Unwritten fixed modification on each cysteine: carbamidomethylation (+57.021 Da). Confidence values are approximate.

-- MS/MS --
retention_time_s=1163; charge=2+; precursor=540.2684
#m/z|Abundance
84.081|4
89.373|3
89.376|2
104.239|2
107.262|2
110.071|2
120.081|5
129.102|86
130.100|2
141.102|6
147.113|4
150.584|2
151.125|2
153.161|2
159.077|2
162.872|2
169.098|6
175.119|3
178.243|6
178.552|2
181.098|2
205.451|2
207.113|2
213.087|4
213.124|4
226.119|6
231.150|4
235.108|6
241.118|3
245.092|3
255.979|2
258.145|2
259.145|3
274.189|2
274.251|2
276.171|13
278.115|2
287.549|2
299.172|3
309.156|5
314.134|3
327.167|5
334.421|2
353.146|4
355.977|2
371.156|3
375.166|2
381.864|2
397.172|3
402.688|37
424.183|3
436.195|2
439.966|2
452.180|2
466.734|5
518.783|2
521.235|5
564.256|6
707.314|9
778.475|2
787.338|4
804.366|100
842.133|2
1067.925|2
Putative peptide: FKPE[+14.0157]QCTR (prob. 0.90)
Chemical formula: C46H74N14O14S | Precursor error: -0.7 ppm | Bonds covered: 7 of 7 | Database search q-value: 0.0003 | Protein: Fructose-1,6-bisphosphate aldolase, class II (fba, A0A2A6ECV4) | Species: Prevotella intermedia | Order taken from the database: none
Interpreted peaks:
m/z 84.081: imm(K-NH3)
m/z 120.081: imm(F)
m/z 175.119: y1
m/z 213.124: int PE[+14.0157]-CO
m/z 241.118: int PE[+14.0157]
m/z 259.145: b2-NH3
m/z 276.171: b2
m/z 402.688: b6²⁺
m/z 436.195: y3
m/z 466.734: y7²⁺
m/z 564.256: y4
m/z 707.314: y5
m/z 787.338: b6-NH3
m/z 804.366: b6

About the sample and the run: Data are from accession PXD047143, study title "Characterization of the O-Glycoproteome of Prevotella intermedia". The sample comes from Prevotella intermedia ATCC 25611 = DSM 20706. Experimental condition: strain: ATCC 25611. Protease for the digest: trypsin. Fragmentation by HCD; spectra measured on Orbitrap Fusion Lumos.